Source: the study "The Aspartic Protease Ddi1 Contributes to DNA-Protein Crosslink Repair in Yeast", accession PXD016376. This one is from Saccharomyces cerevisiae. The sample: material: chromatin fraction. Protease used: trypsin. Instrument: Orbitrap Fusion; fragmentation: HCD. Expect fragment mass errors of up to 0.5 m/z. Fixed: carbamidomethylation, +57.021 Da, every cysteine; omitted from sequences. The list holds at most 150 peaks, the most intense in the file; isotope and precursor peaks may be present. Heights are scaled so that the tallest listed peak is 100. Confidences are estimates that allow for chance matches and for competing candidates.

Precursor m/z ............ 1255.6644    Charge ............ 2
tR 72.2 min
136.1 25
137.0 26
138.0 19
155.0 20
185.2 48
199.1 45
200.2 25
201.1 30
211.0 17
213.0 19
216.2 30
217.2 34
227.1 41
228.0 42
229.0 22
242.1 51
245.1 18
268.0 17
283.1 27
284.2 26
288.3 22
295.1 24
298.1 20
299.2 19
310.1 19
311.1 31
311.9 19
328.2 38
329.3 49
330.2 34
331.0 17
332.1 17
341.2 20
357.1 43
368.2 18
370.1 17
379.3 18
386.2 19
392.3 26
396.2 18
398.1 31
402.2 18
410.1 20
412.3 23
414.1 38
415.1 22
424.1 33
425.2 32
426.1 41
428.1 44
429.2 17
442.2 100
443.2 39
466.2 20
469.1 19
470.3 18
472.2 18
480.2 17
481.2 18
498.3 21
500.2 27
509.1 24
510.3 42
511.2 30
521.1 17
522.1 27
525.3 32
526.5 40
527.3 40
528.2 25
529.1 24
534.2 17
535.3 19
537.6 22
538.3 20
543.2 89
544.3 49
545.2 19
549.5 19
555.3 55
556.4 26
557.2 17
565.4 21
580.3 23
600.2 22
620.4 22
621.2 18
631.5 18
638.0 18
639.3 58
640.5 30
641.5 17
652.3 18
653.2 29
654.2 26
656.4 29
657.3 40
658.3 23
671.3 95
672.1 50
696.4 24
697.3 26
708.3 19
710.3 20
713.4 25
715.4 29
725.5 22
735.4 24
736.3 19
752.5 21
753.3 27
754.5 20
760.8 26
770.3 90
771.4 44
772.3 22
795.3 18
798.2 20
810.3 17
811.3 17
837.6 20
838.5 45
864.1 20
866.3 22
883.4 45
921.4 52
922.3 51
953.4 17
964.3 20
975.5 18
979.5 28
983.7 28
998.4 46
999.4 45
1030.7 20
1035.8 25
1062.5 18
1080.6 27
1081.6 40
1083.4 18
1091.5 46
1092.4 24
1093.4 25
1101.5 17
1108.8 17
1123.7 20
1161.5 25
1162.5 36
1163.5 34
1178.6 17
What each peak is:
- 136.1: Y immonium
- 137.0: y1-H2O
- 155.0: y1
- 199.1: a2
- 227.1: b2
- 242.1: y2
- 310.1: b3-H2O
- 328.2: b3
- 357.1: y3
- 410.1: y4-H2O
- 428.1: y4
- 429.2: y4 13C
- 442.2: b4
- 443.2: b4 13C
- 538.3: b5-NH3
- 543.2: y5
- 555.3: b5
- 556.4: b5 13C
- 639.3: b6-NH3
- 653.2: y6-H2O
- 656.4: b6
- 671.3: y6
- 672.1: y6 13C
- 696.4: b7-NH3
- 713.4: b7
- 753.3: b8-NH3 or y7-NH3
- 770.3: y7
- 771.4: y7 13C
- 883.4: y8
- 998.4: y9
- 1062.5: b11-H2O
- 1080.6: b11
- 1161.5: y10
Rank 1: ILTNLTGGPNVVGLYDIVQDADSK[Label:13C(6)15N(2)], 99%
PTMs: a heavy SILAC label on K24 | Calculated monoisotopic mass: 2509.3155 Da | Error: -0.5 ppm | Cleavages seen: 17 of 23 | From protein: Casein kinase II subunit alpha' (CKA2, P19454) | Protein positions: 95-118 | Measured neutral mass: 2509.314 Da | Residues whose order the peaks leave open: G8-V11, V12-L14